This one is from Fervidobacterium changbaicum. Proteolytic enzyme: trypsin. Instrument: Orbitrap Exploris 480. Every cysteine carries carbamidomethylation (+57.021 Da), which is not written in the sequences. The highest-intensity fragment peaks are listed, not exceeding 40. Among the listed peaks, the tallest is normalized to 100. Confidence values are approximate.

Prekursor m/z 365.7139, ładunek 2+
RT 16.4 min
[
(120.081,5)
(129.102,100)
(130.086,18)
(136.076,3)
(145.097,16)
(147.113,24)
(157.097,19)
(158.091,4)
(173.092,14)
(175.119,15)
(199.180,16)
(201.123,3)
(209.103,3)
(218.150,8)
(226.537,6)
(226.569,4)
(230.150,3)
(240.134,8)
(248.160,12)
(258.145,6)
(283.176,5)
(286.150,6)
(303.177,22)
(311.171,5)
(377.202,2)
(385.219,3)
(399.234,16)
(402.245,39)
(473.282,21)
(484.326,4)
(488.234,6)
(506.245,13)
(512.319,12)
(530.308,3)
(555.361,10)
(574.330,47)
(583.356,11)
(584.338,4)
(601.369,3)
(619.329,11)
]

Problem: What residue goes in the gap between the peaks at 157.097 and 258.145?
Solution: Delta = 101.048; match: threonine (T) (residue mass 101.048).

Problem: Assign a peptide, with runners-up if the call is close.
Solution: GVTAVGAR (secure, 99%)

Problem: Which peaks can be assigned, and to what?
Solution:
175.119 → y1+
303.177 → y3+
402.245 → y4+
473.282 → y5+
574.330 → y6+
157.097 → b2+
258.145 → b3+
158.091 → y1-NH3+
286.150 → y3-NH3+
385.219 → y4-NH3+
240.134 → b3-H2O+
311.171 → b4-H2O+
129.102 → a2+
230.150 → a3+
145.097 → int TA-CO
173.092 → int TA
201.123 → int VT

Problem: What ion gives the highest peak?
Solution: The identity of the m/z 129.102 peak is a2+: the first 2 residues (GV), charge 1+, minus CO.

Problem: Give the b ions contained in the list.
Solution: b2 and b3.

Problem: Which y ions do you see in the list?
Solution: y1, y3, y4, y5 and y6.

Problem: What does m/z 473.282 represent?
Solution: It is y5+ at m/z 473.282: the last 5 residues (AVGAR), charge 1+.